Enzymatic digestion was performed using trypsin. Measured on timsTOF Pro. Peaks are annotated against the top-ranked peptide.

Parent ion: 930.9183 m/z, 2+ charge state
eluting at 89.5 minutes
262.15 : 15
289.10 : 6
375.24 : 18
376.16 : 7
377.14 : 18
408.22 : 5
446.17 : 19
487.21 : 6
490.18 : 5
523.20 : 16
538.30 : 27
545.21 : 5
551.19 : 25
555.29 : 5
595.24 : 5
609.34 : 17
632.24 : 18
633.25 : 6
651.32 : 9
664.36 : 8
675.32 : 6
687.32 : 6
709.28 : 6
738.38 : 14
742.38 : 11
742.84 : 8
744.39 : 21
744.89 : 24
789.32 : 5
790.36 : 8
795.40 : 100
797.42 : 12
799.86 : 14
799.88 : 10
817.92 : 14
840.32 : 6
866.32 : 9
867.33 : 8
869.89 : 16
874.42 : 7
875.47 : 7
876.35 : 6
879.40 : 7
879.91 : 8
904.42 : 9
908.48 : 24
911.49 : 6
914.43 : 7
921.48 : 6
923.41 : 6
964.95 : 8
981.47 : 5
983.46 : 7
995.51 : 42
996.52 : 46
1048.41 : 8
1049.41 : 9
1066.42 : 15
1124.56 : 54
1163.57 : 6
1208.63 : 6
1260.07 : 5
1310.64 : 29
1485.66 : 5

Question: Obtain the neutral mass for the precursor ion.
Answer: The neutral mass is 1859.822 Da, from (m/z − 1.00728) × 2.

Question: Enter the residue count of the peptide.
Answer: Number of residues: 15.

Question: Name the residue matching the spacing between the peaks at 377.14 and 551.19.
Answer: It works out to 174.05, which fits cysteine (C) with propionamide (residue mass 174.05).

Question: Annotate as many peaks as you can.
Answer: [(262.15, "y2 +SR"), (375.24, "y3 +L"), (538.30, "y4 +Y"), (609.34, "y5 +A"), (738.38, "y6 +E"), (795.40, "y7 +G"), (908.48, "y8 +L"), (995.51, "y9 +S"), (1124.56, "y10 +E"), (1310.64, "y11 +W"), (742.84, "y12++ +C(pam)"), (799.86, "y13++ +N"), (377.14, "b3 +DFN"), (551.19, "b4 +C(pam)"), (866.32, "b6 +WE"), (1066.42, "b8 +SL"), (1048.41, "b8-H2O"), (1049.41, "b8-NH3"), (523.20, "a4"), (289.10, "internal NC(pam)"), (490.18, "internal C(pam)WE"), (996.52, "y9 isotope")]

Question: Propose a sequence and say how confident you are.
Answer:
1. DFNC(pam)WESLGEAYLSR - very strong

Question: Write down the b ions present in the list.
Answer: b3, b4, b6 and b8.

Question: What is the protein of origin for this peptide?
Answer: Superkiller complex protein 3 (SKIC3, Q6PGP7), residues 597 to 611.

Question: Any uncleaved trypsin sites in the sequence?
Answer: No missed cleavages.

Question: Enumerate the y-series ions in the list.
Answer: y2, y3, y4, y5, y6, y7, y8, y9, y10, y11, y12 and y13.